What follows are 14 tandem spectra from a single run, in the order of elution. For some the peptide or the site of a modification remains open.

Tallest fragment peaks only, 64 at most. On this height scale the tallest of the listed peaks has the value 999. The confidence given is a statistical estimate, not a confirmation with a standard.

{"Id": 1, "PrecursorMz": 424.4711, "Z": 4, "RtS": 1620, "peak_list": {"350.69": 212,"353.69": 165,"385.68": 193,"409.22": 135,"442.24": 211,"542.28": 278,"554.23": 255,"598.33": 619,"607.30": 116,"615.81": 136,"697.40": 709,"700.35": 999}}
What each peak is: 442.24 y4; 554.23 b4; 598.33 y6; 697.40 y7
Interpretation: YKDM(ox)PFTVVGVHSAK [very likely, 90%]
Monoisotopic mass: 1693.8498 Da
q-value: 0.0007
Residues whose order the peaks leave open: Y1-M4, P5-V8, G10-V11, H12-K15

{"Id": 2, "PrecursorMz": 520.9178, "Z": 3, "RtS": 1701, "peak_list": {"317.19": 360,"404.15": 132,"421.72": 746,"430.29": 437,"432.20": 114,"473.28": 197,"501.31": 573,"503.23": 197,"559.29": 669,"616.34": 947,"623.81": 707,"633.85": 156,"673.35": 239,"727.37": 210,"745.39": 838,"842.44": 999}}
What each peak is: 317.19 y3; 421.72 y8++; 432.20 b4; 501.31 y5; 503.23 b5; 616.34 y6; 727.37 y7-H2O; 745.39 y7; 842.44 y8
Interpretation: VM(ox)ANADTPEDAIAAR [near certain, 99%]
Monoisotopic mass: 1559.7250 Da
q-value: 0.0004
Residues whose order the peaks leave open: V1-N4, D6-T7, A11-I12, A13-R15

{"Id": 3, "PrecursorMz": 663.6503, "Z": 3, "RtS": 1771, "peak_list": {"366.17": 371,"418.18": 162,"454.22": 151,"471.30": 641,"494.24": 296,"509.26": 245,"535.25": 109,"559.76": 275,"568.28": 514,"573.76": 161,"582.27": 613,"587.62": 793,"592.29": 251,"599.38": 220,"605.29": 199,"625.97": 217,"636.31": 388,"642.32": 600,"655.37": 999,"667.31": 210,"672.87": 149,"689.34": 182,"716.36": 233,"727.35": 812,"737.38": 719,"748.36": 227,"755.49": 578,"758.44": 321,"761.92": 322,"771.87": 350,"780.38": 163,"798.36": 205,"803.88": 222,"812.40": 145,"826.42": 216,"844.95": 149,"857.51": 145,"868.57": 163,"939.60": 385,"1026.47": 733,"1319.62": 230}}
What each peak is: 366.17 b3; 494.24 b4; 573.76 b10-NH3++; 582.27 b10++; 642.32 parent-CH4SO+++; 667.31 b12++; 689.34 b6-H2O; 716.36 y14-CH4SO++; 727.35 y7; 748.36 y14++; 803.88 y15-NH3++; 826.42 y8; 1026.47 b9
Interpretation: LDHQVNFGDHVAM(ox)FGSAK [very likely, 90%]
Monoisotopic mass: 1987.9210 Da
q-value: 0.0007
Residues whose order the peaks leave open: L1-H3, V5-D9, M13-K18

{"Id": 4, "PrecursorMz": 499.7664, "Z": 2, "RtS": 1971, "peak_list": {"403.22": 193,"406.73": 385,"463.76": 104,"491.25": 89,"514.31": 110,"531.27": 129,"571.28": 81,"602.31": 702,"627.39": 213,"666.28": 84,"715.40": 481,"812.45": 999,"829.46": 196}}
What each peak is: 403.22 y3; 406.73 y7++; 491.25 parent-NH3++; 531.27 y4; 602.31 y5; 715.40 y6; 812.45 y7
Interpretation: WPLAQPMR [near certain, 99%]
Monoisotopic mass: 997.5168 Da
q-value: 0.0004
Residues whose order the peaks leave open: P6-R8

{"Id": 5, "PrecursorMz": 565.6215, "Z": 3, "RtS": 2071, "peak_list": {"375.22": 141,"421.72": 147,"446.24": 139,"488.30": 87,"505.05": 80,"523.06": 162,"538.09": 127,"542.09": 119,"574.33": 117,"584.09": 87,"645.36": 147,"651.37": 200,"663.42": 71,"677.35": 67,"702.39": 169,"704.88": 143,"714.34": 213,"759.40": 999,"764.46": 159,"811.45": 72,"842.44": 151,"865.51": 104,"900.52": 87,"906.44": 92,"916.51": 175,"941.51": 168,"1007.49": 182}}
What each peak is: 446.24 b4; 574.33 y5; 645.36 y6; 702.39 y7; 759.40 y8; 842.44 y9-CH4SO; 906.44 y9; 1007.49 y10
Interpretation: FLNALETM(ox)GGADQLAK [very likely, 90%]
Monoisotopic mass: 1693.8345 Da
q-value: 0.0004
Residues whose order the peaks leave open: F1-A4, L5-E6, D12-K16
Probably co-isolated: FKDPENTTLYILDK [z=3] - 375.22 y3; 651.37 y5; 764.46 y6; 865.51 y7

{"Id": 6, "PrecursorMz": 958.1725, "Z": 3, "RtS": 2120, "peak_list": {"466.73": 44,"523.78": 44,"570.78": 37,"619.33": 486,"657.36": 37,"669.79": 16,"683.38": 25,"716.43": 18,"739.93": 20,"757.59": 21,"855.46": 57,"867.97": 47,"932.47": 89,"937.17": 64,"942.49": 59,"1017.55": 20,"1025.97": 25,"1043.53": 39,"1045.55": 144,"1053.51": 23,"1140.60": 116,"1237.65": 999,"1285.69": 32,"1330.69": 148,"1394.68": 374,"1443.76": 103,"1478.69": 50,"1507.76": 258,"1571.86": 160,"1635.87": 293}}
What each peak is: 466.73 b8++; 619.33 y13++; 657.36 y7; 683.38 y14++; 739.93 y15++; 855.46 y9; 932.47 b8; 942.49 y10; 1043.53 y11; 1045.55 b9; 1140.60 y12; 1237.65 y13; 1330.69 b12-CH4SO; 1394.68 b12; 1507.76 b13; 1571.86 b14-CH4SO; 1635.87 b14
Interpretation: M(ox)RPLSPYAIYADLKPPTSPTPASTGPK [very likely, 90%]
Monoisotopic mass: 2871.4841 Da
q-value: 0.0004
Residues whose order the peaks leave open: M1-A8, Y10-D12, P19-T20, P21-K27

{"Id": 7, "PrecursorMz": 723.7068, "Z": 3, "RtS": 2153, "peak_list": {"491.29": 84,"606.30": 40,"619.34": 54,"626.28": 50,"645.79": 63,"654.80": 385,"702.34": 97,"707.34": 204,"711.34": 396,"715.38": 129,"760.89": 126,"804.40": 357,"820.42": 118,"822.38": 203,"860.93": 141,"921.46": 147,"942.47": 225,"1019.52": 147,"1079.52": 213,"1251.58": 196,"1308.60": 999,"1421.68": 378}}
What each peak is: 491.29 y4; 606.30 y5; 626.28 y12++; 645.79 y13-H2O++; 654.80 y13++; 702.34 y14-H2O++; 711.34 y14++; 760.89 y15++; 804.40 y16++; 822.38 y7; 860.93 y17++; 921.46 y8; 942.47 y18++; 1079.52 y10; 1251.58 y12; 1308.60 y13; 1421.68 y14
Interpretation: ATLYLSVLGGDGTVDTDKESK [near certain, 99%]
Monoisotopic mass: 2168.0849 Da
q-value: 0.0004
Source protein: Coatomer subunit gamma (At4g34450, Q0WW26)
Residues whose order the peaks leave open: A1-L3, G10-D11, G12-T13, D15-T16, K18-K21

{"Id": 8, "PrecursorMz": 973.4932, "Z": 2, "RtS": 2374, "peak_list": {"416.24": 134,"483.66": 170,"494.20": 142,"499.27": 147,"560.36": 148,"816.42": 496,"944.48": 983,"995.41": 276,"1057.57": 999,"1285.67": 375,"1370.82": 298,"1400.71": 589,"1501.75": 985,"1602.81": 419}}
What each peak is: 816.42 y7; 944.48 y8; 1057.57 y9; 1285.67 y11; 1400.71 b13; 1501.75 y13; 1602.81 y14
Interpretation: TELTTDDLLQAAQIEER [very likely, 90%]
Monoisotopic mass: 1944.9640 Da
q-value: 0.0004
Residues whose order the peaks leave open: T1-L3, T5-D6, D7-L8, A11-Q13, I14-R17

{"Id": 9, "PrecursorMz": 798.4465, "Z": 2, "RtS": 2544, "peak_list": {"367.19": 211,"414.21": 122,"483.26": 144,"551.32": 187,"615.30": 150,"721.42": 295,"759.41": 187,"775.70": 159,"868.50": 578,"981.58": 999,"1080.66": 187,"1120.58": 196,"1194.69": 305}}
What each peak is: 367.19 y3; 551.32 y5; 615.30 b7; 721.42 y7; 868.50 y8; 981.58 y9; 1080.66 y10; 1194.69 y11
Interpretation: TGAATNVIFGLALGYK [very likely, 90%]
Monoisotopic mass: 1594.8719 Da
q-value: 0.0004
Residues whose order the peaks leave open: T1-T5, G10-L11, A12-L13, G14-K16

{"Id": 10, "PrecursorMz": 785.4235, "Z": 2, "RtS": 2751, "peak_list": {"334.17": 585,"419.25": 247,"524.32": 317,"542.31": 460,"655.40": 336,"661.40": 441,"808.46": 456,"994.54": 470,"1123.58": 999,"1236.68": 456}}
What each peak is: 334.17 b3; 661.40 y6; 808.46 y7; 994.54 y8; 1123.58 y9; 1236.68 y10
Interpretation: YGLIEWFSQTVVK [very likely, 90%]
Monoisotopic mass: 1568.8239 Da
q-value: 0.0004
Source protein: Dicarboxylate transporter 1, chloroplastic (DIT1, Q9LXV3)
Residues whose order the peaks leave open: Y1-L3, S8-K13

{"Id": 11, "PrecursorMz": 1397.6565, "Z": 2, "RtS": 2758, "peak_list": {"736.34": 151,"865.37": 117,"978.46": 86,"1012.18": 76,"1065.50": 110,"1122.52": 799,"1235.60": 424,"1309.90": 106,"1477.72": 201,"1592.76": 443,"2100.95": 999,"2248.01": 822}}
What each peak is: 736.34 y7; 865.37 y8; 978.46 y9; 1065.50 y10; 1122.52 y11; 1235.60 y12; 1477.72 y14; 1592.76 y15; 2100.95 y20; 2248.01 y21
Interpretation: FVGSGVFGSNSYDELIGSLEGNEGFGR [very likely, 90%]
Monoisotopic mass: 2793.2882 Da
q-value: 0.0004
Residues whose order the peaks leave open: F1-V6, G8-Y12, E14-L15, G21-R27

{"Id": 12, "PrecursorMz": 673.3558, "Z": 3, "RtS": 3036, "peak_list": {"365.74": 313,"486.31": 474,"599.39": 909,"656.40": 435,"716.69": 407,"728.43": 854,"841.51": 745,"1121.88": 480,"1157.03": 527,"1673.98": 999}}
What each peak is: 486.31 y4; 599.39 y5; 728.43 y6; 841.51 y7
Interpretation: DGYSEQIAEALLEITLPR [toss-up, 60%]

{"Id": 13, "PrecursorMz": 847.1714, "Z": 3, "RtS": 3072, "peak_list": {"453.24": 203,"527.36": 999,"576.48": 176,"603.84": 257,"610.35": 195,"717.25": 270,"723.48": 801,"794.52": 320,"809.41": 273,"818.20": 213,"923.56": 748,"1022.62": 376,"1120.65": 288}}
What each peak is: 527.36 y5; 723.48 y7; 794.52 y8; 923.56 y9; 1022.62 y10; 1120.65 b10
Interpretation: LVVPQNLLNEVANLVEAPVPLIGK [very likely, 90%]
Monoisotopic mass: 2538.4785 Da
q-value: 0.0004
Residues whose order the peaks leave open: L1-E10, V11-L14, P18-V19, P20-K24

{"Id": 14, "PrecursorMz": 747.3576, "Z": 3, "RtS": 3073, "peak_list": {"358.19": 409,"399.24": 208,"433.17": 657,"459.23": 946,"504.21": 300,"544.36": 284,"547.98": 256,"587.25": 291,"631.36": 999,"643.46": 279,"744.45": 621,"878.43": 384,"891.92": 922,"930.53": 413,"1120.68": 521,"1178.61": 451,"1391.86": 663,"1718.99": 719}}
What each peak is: 433.17 internal PGYD; 459.23 b4; 504.21 internal PGYDA; 631.36 y5; 744.45 y6; 930.53 y7
Interpretation: (pyro)-QVFTPGYDATSC(cam)WLWNLAK [toss-up, 60%]

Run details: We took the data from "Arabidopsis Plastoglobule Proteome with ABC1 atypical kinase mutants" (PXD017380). The sample was taken from Arabidopsis thaliana. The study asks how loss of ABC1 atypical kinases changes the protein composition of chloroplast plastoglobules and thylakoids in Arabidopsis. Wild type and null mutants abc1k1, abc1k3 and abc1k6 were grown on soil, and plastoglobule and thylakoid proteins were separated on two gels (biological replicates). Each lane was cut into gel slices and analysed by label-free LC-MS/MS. Sample details: strain: Col-0; time: 2.5 weeks growth; medium: soil, 16 hour photoperiod. Digestion was done with trypsin. Instrument | Q Exactive.